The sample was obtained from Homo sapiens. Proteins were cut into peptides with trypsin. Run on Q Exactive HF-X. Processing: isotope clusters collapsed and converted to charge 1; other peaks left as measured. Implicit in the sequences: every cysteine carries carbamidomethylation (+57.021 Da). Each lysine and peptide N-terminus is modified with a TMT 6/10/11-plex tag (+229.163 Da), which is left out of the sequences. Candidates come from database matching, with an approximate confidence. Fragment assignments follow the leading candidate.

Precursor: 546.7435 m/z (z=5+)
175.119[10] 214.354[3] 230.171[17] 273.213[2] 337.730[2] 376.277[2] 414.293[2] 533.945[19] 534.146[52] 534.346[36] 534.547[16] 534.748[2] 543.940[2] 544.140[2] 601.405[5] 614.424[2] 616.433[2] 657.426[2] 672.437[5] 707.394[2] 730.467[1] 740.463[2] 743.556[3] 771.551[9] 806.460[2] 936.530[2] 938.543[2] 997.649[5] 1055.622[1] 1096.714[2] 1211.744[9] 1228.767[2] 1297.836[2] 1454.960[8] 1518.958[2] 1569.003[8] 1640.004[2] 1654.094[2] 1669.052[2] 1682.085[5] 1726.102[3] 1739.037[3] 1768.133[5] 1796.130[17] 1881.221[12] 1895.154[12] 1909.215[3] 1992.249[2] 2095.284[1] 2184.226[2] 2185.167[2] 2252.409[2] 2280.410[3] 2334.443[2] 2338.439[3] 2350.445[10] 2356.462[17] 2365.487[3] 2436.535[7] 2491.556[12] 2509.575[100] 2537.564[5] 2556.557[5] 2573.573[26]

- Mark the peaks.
  y1 +R 175.119, y4++ +AAK 337.730, y9 1518.958, b2 +AL 414.293, b3 +K 771.551, b5 +PE 997.649, b6 +V 1096.714, b7 +D 1211.744, b8 +K 1569.003, b9 +L 1682.085, b10 +N 1796.130, b11 +I 1909.215, y4-NH3 657.426, y9-CH4SO 1454.960, y11-CH4SO 1669.052, y13-CH4SO 1895.154, y14-CH4SO 2252.409, y15-CH4SO 2365.487, b12-CH4SO 1992.249, b15-H2O 2537.564, a1 273.213, a3 743.556, a9 1654.094, a10 1768.133, a11 1881.221, precursor-CH4SO^5 533.945, cleaved tag 230.171, precursor-CH4SO^5 13C 534.146, precursor-CH4SO^5 13C2 534.346, precursor-CH4SO^5 13C3 534.547

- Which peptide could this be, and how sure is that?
  1) ALKPEVDKLNIM[Oxidation]AAKR - 99%

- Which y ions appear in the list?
  y1, y4 and y9.

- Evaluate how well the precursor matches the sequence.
  From the calculated m/z, 546.7434, an error of +0.1 ppm follows.

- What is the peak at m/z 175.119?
  The identity of the m/z 175.119 peak is y1: the last residue (R), charge 1+.